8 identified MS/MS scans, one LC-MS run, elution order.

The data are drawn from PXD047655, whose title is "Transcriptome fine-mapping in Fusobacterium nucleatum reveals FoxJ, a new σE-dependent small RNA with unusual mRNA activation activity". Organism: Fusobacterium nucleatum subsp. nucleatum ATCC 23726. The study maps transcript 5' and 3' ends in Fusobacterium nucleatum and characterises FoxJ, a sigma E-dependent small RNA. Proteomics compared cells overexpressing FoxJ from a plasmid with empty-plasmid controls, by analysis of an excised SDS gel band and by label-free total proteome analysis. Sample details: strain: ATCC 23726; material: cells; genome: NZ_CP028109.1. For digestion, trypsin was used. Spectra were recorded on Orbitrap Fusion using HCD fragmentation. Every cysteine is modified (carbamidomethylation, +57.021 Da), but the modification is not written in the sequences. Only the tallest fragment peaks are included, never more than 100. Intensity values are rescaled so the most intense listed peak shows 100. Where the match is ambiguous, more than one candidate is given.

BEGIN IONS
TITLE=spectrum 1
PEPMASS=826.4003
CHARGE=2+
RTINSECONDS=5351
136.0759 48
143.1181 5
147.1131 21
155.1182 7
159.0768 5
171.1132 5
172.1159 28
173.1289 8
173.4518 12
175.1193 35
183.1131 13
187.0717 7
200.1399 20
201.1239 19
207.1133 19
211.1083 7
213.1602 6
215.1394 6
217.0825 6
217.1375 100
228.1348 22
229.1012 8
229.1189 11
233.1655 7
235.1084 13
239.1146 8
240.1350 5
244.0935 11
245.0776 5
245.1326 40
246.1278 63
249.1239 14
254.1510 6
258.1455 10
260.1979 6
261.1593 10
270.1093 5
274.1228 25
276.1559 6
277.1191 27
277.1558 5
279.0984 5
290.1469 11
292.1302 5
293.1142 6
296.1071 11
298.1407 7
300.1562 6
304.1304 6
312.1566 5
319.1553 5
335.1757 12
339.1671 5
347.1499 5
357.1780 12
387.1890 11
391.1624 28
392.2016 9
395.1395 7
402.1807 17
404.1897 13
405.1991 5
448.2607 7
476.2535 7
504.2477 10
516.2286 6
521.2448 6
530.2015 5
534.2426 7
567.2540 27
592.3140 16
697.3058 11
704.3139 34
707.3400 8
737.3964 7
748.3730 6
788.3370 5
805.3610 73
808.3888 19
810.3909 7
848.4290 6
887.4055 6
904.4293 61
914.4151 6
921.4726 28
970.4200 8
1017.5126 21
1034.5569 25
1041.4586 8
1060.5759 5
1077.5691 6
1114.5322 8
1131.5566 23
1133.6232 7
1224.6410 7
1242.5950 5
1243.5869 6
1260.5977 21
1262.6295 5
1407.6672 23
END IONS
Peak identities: 136.08 (Imm-Y), 173.13 (internal VT-CO), 175.12 (y1), 183.11 (internal VT-H2O), 200.14 (internal NL-CO), 201.12 (internal VT), 213.16 (internal LV), 217.14 (a2), 228.13 (internal NL), 233.17 (internal IF-CO), 239.11 (internal TH), 244.09 (internal EN), 245.13 (b2), 249.12 (internal FE-CO), 261.16 (internal IF), 277.12 (internal FE), 290.15 (y2), 339.17 (internal ENL-H2O), 357.18 (internal ENL), 391.16 (internal FEN), 392.20 (b3), 404.19 (y3), 504.25 (internal IFEN), 521.24 (b4), 530.20 (internal HYND), 567.25 (y4), 704.31 (y5), 748.37 (b6), 788.34 (y6-NH3), 805.36 (y6), 887.41 (y7-NH3), 904.43 (y7), 1017.51 (y8), 1114.53 (y9-NH3), 1131.56 (y9), 1242.60 (y10-H2O), 1260.60 (y10), 1407.67 (y11)
Suggested sequence: MIFENLVTHYNDR (very high, 99%)
Another precursor seems to contribute: CLQPDTRPGIKFDDEGICYACLYEEEK (4+, m/z 827.38): 147.11 (y1), 274.12 (b2), 276.16 (y2), 402.18 (b3), 405.20 (y3), 534.24 (y4), 697.31 (y5), 810.39 (y6), 970.42 (y7), 1041.46 (y8)

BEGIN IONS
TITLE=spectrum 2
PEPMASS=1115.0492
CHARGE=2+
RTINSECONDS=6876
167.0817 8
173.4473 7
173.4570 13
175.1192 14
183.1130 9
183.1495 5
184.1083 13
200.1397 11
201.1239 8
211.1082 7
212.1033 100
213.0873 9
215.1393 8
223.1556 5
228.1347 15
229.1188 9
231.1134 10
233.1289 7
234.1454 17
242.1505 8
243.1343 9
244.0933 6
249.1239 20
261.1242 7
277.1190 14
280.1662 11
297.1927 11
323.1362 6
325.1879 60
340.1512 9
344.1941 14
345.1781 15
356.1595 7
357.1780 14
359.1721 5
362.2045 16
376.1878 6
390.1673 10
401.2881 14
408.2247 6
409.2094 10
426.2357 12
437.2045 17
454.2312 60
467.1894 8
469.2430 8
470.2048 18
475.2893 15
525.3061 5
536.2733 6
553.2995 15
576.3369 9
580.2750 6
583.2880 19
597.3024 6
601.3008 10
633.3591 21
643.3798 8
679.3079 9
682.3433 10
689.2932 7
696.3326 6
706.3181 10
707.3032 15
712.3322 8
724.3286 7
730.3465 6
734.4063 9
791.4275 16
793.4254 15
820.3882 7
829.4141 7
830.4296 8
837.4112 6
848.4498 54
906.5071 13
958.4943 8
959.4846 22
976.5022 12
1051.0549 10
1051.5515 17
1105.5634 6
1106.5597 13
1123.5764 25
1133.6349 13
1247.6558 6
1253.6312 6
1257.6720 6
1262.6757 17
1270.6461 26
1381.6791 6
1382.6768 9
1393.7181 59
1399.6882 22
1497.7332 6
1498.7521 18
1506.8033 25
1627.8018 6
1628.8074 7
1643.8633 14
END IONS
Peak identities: 234.15 (y2), 249.12 (a2), 277.12 (b2), 325.19 (internal PNL), 344.19 (y3-H2O), 345.18 (y3-NH3), 356.16 (b3-H2O), 357.18 (internal NLE), 359.17 (internal FPN), 362.20 (y3), 376.19 (internal VEF), 454.23 (internal PNLE), 470.20 (b4-H2O), 475.29 (y4), 553.30 (internal PNLEV), 576.34 (y5), 583.29 (b5-H2O), 601.30 (b5), 633.36 (y6), 682.34 (internal PNLEVE), 712.33 (b6-H2O), 730.35 (b6), 734.41 (y7), 791.43 (y8), 829.41 (b7), 848.45 (y9), 958.49 (y10-H2O), 959.48 (y10-NH3), 976.50 (y10), 1106.56 (y11-NH3), 1123.58 (y11), 1270.65 (y12), 1381.68 (y13-H2O), 1382.68 (y13-H2O 13C), 1399.69 (y13), 1498.75 (y14), 1627.80 (y15), 1628.81 (y15 13C)
Suggested sequence: EFPNLEVEFFQGGTGTLQSK with an M+1 precursor (high, 90%)

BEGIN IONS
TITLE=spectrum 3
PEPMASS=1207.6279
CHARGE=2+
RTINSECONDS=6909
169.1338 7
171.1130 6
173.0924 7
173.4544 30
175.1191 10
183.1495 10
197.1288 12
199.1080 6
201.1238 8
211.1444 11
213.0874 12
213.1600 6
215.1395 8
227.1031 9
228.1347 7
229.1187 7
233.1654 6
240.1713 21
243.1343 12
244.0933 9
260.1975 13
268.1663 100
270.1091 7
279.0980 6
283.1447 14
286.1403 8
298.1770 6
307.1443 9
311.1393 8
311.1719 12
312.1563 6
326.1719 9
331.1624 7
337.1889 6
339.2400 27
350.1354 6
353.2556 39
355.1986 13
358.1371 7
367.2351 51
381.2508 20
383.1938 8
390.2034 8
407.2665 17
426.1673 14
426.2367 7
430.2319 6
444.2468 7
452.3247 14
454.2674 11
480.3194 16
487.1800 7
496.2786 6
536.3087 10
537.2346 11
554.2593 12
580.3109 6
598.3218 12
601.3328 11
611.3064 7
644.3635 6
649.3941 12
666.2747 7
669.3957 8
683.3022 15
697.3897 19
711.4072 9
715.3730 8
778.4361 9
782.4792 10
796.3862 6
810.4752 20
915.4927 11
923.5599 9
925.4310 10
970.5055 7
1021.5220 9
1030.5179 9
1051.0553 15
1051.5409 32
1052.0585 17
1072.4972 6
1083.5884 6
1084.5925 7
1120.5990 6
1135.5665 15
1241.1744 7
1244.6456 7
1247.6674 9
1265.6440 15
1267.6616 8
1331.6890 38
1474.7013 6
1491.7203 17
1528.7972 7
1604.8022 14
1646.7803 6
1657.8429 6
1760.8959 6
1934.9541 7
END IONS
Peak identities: 183.15 (a2), 211.14 (b2), 240.17 (a3), 260.20 (y2), 268.17 (b3), 311.17 (internal PVN), 331.16 (internal VSSG), 353.26 (a4), 358.14 (internal NNE), 367.24 (internal PGIV), 381.25 (b4), 390.20 (internal LEF), 407.27 (y3), 452.32 (a5), 454.27 (internal PGIVS), 480.32 (b5), 487.18 (internal NNEE), 536.31 (y4), 554.26 (internal PVNNE), 649.39 (y5), 683.30 (internal PVNNEE), 711.41 (b8), 778.44 (y6), 782.48 (a9), 810.48 (b9), 923.56 (b10), 1021.52 (y8), 1083.59 (b11), 1084.59 (b11 13C), 1135.57 (y9), 1331.69 (y11), 1474.70 (y12-NH3), 1491.72 (y12), 1604.80 (y13), 1760.90 (y15), 1934.95 (y17)
Suggested sequence: IPGIVSSGVLCPVNNEELEFLK (high, 90%)

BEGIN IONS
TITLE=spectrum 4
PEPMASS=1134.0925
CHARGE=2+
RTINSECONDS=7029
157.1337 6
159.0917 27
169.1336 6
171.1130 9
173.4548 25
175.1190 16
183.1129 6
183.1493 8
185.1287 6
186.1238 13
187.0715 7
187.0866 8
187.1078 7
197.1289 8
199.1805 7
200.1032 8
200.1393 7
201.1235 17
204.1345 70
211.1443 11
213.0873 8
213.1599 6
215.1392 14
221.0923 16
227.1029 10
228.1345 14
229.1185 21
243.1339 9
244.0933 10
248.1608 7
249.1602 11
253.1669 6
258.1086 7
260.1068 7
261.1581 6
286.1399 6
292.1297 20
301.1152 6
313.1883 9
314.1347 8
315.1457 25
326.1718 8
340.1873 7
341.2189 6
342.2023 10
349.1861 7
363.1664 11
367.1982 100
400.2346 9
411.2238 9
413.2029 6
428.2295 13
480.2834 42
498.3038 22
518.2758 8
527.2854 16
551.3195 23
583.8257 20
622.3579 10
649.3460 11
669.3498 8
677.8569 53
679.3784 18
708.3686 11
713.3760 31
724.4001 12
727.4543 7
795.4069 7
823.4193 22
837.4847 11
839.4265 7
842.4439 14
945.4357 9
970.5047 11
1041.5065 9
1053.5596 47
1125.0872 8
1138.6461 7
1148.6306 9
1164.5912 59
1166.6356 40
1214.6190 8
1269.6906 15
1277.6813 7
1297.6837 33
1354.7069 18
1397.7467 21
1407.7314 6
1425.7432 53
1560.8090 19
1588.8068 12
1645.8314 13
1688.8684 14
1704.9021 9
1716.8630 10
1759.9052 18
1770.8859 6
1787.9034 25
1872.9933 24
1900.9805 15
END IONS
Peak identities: 157.13 (internal AL-CO), 185.13 (internal AL), 186.12 (y2-H2O), 187.11 (y2-NH3), 200.10 (internal GAA), 201.12 (a2), 204.13 (y2), 213.16 (internal VL), 215.14 (internal EI-CO), 221.09 (internal YG), 227.10 (internal PE), 229.12 (b2), 243.13 (internal EI), 260.11 (internal MGA), 292.13 (internal GAY), 313.19 (internal GAAL), 340.19 (internal PEI), 342.20 (b3), 349.19 (y3-H2O), 363.17 (internal AYGA), 367.20 (y3), 480.28 (y4), 498.30 (b4), 551.32 (y5), 583.83 (b10++), 622.36 (y6), 649.35 (b11++), 669.35 (b12-NH3++), 677.86 (b12++), 679.38 (y7), 713.38 (b13++), 724.40 (b6), 823.42 (b15++), 837.48 (b7), 842.44 (y8), 970.50 (y10), 1053.56 (b9), 1125.09 (precursor-H2O++), 1138.65 (a10), 1148.63 (b10-H2O), 1166.64 (b10), 1214.62 (y12), 1269.69 (a11), 1297.68 (b11), 1354.71 (b12), 1397.75 (a13), 1407.73 (b13-H2O), 1425.74 (b13), 1560.81 (a14), 1588.81 (b14), 1645.83 (b15), 1688.87 (a16), 1716.86 (b16), 1759.91 (a17), 1770.89 (b17-NH3), 1787.90 (b17), 1872.99 (a18), 1900.98 (b18)
Suggested sequence: EVLRPEISELMGAYGAALYGK (very high, 99%)

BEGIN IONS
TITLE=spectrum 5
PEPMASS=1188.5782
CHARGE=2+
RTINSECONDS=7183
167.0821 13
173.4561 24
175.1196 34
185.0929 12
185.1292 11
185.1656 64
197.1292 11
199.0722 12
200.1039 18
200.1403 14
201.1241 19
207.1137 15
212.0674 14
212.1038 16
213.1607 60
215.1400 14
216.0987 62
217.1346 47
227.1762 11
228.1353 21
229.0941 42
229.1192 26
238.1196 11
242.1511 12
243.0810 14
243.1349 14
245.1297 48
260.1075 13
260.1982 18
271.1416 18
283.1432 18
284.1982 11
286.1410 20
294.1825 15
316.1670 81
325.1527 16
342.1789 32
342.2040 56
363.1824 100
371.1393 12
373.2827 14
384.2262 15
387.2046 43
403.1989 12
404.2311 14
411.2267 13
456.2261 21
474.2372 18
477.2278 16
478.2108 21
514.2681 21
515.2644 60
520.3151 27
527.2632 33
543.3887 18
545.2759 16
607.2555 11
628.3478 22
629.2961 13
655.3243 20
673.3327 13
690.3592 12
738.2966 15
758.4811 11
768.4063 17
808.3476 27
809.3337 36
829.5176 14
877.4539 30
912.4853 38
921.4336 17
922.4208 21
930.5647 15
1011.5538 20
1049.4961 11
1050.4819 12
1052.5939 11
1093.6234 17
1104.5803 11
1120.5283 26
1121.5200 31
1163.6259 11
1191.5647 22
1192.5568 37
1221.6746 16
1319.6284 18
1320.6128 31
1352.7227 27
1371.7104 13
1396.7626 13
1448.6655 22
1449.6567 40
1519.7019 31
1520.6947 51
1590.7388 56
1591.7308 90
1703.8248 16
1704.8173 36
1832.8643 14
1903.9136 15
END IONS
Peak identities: 175.12 (y1), 228.14 (a3), 238.12 (b3-H2O), 271.14 (internal AAQ), 316.17 (internal PFA), 363.18 (y3), 384.23 (internal AAQI), 387.20 (internal PFAA), 403.20 (b4), 456.23 (b5-H2O), 474.24 (b5), 477.23 (y4), 515.26 (internal PFAAQ), 527.26 (b6-H2O), 545.28 (b6), 628.35 (internal PFAAQI), 655.32 (b7-H2O), 673.33 (b7), 768.41 (b8-H2O), 808.35 (y7), 921.43 (y8), 1049.50 (y9), 1120.53 (y10), 1191.56 (y11), 1319.63 (y12), 1448.67 (y13), 1519.70 (y14), 1520.69 (y14 13C), 1590.74 (y15), 1591.73 (y15 13C), 1703.82 (y16)
Suggested sequence: GTPFAAQIAAEQAAQIAMENGMR (very high, 99%)
Another precursor seems to contribute: LVEMQSEGGAAGTVHGSLQAGALTTTYTASQGLLLK (3+, m/z 1187.62): 213.16 (b2), 260.20 (y2), 342.20 (b3), 373.28 (y3), 543.39 (y5), 758.48 (y7), 829.52 (y8), 930.56 (y9), 1093.62 (y10)

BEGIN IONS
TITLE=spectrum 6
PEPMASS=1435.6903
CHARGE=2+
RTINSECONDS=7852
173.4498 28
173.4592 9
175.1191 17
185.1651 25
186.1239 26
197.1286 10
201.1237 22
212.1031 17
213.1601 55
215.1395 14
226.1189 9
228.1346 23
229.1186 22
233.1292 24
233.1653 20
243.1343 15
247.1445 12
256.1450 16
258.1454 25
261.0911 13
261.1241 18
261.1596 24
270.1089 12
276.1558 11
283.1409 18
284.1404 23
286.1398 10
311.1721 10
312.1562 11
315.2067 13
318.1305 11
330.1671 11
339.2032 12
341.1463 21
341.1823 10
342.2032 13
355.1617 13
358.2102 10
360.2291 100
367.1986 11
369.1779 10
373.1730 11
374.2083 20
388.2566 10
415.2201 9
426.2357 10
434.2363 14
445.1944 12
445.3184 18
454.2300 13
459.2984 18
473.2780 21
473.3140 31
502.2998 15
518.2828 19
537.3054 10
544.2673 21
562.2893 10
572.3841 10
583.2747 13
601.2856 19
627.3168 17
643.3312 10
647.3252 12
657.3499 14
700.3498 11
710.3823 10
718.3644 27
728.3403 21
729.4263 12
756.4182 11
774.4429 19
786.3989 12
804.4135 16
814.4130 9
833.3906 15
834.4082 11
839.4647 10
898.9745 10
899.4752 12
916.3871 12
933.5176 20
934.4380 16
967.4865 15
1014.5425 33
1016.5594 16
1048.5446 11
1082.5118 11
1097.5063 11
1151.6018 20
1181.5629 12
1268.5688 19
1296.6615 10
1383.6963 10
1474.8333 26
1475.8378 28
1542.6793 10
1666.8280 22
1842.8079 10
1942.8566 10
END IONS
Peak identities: 185.17 (a2), 213.16 (b2), 258.15 (y2-H2O), 276.16 (y2), 342.20 (internal LEV), 360.23 (b3), 415.22 (internal IVSD), 445.19 (internal SDLE), 445.32 (a4), 459.30 (internal VFIV), 473.31 (b4), 518.28 (y4), 572.38 (b5), 647.33 (y5), 700.35 (y6-H2O), 718.36 (y6), 774.44 (b7), 833.39 (y7), 934.44 (y8), 1016.56 (b9), 1097.51 (y9), 1268.57 (y11)
Suggested sequence: IVFIVSDLEVVDSADGNYTDAEEIEK (very high, 99%)
Another precursor seems to contribute: VGDTVEVLITGLSEEEDDQEYITASR (2+, m/z 1434.68): 175.12 (y1), 373.17 (b4), 434.24 (y4), 601.29 (b6), 710.38 (y6), 967.49 (y8), 1082.51 (y9), 1942.86 (y17)

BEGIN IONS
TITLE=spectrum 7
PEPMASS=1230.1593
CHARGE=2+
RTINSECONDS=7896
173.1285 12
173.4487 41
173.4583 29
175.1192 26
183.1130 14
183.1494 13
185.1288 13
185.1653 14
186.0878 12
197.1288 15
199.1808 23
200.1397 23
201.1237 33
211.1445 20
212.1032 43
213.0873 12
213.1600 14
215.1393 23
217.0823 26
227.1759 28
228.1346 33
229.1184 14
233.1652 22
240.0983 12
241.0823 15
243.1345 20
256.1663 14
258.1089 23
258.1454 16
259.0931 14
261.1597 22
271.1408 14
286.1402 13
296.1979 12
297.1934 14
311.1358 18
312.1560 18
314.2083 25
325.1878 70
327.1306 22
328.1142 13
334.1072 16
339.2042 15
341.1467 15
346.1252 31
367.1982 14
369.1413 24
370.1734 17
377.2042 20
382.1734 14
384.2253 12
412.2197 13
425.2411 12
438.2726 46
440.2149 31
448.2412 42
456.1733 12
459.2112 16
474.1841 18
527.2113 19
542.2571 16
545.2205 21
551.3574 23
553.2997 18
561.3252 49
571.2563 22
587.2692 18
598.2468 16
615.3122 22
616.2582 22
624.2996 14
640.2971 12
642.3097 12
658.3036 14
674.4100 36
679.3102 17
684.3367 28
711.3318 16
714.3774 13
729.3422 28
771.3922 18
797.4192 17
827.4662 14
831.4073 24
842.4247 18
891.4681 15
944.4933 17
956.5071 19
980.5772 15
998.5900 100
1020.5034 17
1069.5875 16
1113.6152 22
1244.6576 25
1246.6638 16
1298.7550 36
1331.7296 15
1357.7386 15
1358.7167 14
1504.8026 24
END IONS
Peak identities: 199.18 (a2), 227.18 (b2), 256.17 (internal AAI), 258.15 (y2-H2O), 271.14 (internal QAA), 296.20 (b3-H2O), 314.21 (b3), 325.19 (internal PNI), 327.13 (internal DPN), 328.11 (internal SEE-H2O), 346.13 (internal SEE), 377.20 (y3), 384.23 (internal QAAI), 425.24 (b4-H2O), 438.27 (internal PNII), 440.21 (internal DPNI), 448.24 (y4), 459.21 (internal LSEE), 474.18 (internal SEEQ), 551.36 (internal PNIII), 561.33 (y5), 674.41 (y6), 771.39 (b7), 842.42 (b8), 980.58 (y9-H2O), 998.59 (y9), 1113.62 (y10), 1244.66 (y11), 1357.74 (y12), 1504.80 (y13)
Suggested sequence: ILSEEQAAIFLMDPNIIIATEK (very high, 99%)

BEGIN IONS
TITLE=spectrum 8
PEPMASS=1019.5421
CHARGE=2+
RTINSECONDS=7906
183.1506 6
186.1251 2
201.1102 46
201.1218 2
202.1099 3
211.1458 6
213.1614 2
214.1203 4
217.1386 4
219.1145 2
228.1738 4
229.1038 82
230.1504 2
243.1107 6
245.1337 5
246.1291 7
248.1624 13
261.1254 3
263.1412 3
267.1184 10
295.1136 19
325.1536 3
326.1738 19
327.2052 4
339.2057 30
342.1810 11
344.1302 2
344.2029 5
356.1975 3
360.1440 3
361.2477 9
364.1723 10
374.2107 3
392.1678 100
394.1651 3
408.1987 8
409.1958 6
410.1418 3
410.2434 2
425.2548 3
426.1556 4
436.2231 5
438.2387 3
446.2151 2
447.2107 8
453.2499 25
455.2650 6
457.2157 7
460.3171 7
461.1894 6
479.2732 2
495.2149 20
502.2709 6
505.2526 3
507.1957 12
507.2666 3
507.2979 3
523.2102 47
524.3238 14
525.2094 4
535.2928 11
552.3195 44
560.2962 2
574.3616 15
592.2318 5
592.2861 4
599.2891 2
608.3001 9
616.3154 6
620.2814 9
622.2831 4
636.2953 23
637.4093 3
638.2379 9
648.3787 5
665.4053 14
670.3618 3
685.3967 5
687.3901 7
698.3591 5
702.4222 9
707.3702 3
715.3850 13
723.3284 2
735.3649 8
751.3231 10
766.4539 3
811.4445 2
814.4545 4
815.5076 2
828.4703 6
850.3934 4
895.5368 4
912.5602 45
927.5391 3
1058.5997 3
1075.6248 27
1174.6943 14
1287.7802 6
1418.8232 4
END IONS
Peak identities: 230.15 (y2-H2O), 248.16 (y2), 326.17 (b3), 327.21 (internal NVI), 339.21 (internal PLQ), 342.18 (internal QNV), 344.20 (internal MIV), 356.20 (internal LQN), 361.25 (y3), 374.21 (internal YPL), 392.17 (internal PMY), 408.20 (internal YMI), 426.16 (internal MYM), 453.25 (internal PLQN), 455.27 (internal LQNV), 457.22 (b4), 460.32 (y4), 502.27 (internal YPLQ), 505.25 (internal IPMY), 507.27 (internal YMIV), 523.21 (internal PMYM), 552.32 (internal PLQNV), 574.36 (y5), 592.29 (a5), 620.28 (b5), 636.30 (internal PMYMI), 665.41 (internal PLQNVI), 685.40 (y6-NH3), 702.42 (y6), 723.33 (a6), 735.36 (internal PMYMIV), 751.32 (b6), 815.51 (y7), 895.54 (y8-NH3), 912.56 (y8), 1058.60 (y9-NH3), 1075.62 (y9), 1174.69 (y10), 1287.78 (y11), 1418.82 (y12)
Suggested sequence: DIPMYMIVYPLQNVITK (very high, 99%)